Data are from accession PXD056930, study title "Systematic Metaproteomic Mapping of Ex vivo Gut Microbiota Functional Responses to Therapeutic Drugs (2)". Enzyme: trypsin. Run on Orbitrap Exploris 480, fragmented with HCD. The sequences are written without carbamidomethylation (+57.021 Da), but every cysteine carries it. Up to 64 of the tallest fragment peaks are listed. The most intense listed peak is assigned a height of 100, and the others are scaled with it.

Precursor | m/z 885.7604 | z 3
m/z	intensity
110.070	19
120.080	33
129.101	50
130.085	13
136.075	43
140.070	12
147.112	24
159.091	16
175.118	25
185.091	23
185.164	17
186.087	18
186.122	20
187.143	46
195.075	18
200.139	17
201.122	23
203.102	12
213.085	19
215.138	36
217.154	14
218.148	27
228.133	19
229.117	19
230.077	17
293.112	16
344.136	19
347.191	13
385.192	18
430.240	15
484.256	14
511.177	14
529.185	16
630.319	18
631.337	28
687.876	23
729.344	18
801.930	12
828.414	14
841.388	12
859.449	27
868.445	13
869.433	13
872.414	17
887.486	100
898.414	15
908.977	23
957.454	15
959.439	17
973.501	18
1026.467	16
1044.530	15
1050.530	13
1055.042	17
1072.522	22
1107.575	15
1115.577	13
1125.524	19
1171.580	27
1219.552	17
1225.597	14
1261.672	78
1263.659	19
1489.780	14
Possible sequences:
* ETDNSYEVDIDLPGFKKDEIEAK - 99%
Formula: C116H179N27O44
Monoisotopic mass: 2654.2599 Da
Mass error: -0.2 ppm
Matched intensity: 40%
Peak annotations:
110.070	19	unassigned
120.080	33	Imm-F
129.101	50	y1-H2O
130.085	13	y1-NH3
136.075	43	Imm-Y
140.070	12	unassigned
147.112	24	y1
159.091	16	unassigned
175.118	25	unassigned
185.091	23	unassigned
185.164	17	unassigned
186.087	18	unassigned
186.122	20	unassigned
187.143	46	unassigned
195.075	18	unassigned
200.139	17	y2-H2O
201.122	23	y2-NH3
203.102	12	a2
213.085	19	b2-H2O
215.138	36	unassigned
217.154	14	unassigned
218.148	27	y2
228.133	19	unassigned
229.117	19	unassigned
230.077	17	unassigned
293.112	16	unassigned
344.136	19	unassigned
347.191	13	y3
385.192	18	unassigned
430.240	15	internal PGFK
484.256	14	unassigned
511.177	14	unassigned
529.185	16	b5-H2O
630.319	18	unassigned
631.337	28	y11²⁺
687.876	23	y12²⁺
729.344	18	unassigned
801.930	12	y14²⁺
828.414	14	unassigned
841.388	12	unassigned
859.449	27	y15²⁺
868.445	13	unassigned
869.433	13	unassigned
872.414	17	unassigned
887.486	100	unassigned
898.414	15	unassigned
908.977	23	y16²⁺
957.454	15	unassigned
959.439	17	unassigned
973.501	18	y17²⁺
1026.467	16	unassigned
1044.530	15	unassigned
1050.530	13	unassigned
1055.042	17	y18²⁺
1072.522	22	unassigned
1107.575	15	unassigned
1115.577	13	unassigned
1125.524	19	unassigned
1171.580	27	unassigned
1219.552	17	b21²⁺
1225.597	14	unassigned
1261.672	78	y11
1263.659	19	unassigned
1489.780	14	y13